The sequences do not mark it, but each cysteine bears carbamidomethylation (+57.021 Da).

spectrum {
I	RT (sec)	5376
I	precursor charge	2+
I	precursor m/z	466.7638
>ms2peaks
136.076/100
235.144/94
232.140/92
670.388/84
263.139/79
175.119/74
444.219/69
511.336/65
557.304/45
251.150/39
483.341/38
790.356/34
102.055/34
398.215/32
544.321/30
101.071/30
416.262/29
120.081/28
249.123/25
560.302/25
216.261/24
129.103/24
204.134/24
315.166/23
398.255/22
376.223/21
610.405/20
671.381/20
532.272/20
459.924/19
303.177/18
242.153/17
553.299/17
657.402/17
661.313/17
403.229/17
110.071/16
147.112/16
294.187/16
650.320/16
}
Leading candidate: VYLLPDGR (confidence 99%)
Chemical formula: C43H69N11O12
Monoisotopic mass: 931.5127 Da
Mass error: +0.4 ppm
Explained intensity: 46%
Bonds covered: 5 of 7
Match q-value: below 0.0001
From protein: Myotubularin-related protein 5 (SBF1, O95248)
Species: Homo sapiens
Fragment annotation:
* 136.076 = imm. Y
* 175.119 = y1
* 232.140 = y2
* 235.144 = a2
* 263.139 = b2
* 376.223 = b3
* 444.219 = y4
* 557.304 = y5
* 670.388 = y6
Probable second peptide in the scan: RIQLVEEELDR/3 at m/z 467.26, with y3 403.229, b4 511.336, y4 532.272, b5 610.405, y5 661.313, y6 790.356

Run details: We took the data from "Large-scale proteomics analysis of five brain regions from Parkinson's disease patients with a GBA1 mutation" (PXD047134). Sample organism: Homo sapiens. Sample conditions: material: brain tissue; clinical group: idiopathic Parkinson's disease. Proteins were subjected to digestion with trypsin. Instrument: Q Exactive HF, HCD.